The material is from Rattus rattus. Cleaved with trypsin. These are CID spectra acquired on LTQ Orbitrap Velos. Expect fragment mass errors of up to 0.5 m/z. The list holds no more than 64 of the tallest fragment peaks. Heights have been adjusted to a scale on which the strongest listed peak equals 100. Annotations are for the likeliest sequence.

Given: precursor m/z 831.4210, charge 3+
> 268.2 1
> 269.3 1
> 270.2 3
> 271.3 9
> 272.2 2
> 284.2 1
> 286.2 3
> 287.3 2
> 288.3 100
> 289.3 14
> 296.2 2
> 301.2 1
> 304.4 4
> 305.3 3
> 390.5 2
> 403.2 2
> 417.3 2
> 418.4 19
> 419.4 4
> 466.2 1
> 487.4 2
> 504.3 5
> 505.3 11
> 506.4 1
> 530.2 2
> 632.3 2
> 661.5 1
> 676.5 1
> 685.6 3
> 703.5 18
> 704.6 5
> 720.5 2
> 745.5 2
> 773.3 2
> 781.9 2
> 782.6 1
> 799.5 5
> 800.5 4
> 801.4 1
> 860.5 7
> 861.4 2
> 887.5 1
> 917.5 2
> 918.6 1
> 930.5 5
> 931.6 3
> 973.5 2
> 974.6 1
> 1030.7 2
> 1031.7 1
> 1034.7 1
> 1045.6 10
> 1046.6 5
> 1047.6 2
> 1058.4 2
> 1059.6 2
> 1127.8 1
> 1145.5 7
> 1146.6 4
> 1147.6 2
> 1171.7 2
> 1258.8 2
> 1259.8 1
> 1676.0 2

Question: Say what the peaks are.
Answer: 288.3 [y2 +LR], 504.3 [y4 +TD], 720.5 [y6 +SE], 418.4 [b1 +(itraq8)-L], 505.3 [b2 +S], 703.5 [b4 +PT], 270.2 [y2-H2O], 271.3 [y2-NH3], 799.5 [y7-H2O], 685.6 [b4-H2O], 1045.6 [y9 or b17 2+], 419.4 [b1 isotope], 506.4 [b2 isotope], 704.6 [b4 isotope]

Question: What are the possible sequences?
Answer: {"(itraq8)-LSPTPSM(ox)QDGLDLPSETDLR": "99%"}

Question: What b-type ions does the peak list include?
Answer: b1, b2 and b4.